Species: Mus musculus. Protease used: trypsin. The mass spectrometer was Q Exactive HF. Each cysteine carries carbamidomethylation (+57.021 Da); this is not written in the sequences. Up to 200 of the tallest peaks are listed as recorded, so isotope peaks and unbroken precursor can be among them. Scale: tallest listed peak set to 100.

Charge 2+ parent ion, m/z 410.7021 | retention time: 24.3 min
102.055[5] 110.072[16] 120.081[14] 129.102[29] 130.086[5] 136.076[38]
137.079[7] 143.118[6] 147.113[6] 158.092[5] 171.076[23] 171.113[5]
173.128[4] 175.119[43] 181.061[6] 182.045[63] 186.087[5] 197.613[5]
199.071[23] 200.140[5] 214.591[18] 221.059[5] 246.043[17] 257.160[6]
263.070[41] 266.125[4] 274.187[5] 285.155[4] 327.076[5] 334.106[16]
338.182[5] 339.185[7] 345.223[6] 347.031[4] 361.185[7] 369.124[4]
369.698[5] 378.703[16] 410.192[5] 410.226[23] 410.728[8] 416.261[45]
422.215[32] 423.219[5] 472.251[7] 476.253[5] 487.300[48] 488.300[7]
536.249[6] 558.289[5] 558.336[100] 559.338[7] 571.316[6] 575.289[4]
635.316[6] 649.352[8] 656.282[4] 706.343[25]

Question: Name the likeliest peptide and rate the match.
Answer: DM[+15.9949]AAAAVR
Confidence in the match: 99%

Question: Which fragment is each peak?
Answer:
558.336 y6
487.300 y5
416.261 y4
175.119 y1
263.070 b2
199.071 b2-CH4SO
334.106 b3
378.703 precursor-CH4SO^2
559.338 y6 13C
488.300 y5 13C
143.118 int(AV-CO)
257.160 y2-NH3
345.223 y3
158.092 y1-NH3
171.113 int(AV)
274.187 y2
285.155 int(AAAA)

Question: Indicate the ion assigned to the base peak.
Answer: For m/z 558.336, the assignment is y6: the last 6 residues (AAAAVR), charge 1+.

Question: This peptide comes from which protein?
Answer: RNA 3'-terminal phosphate cyclase (RtcA, Q9D7H3), residues 209 to 216.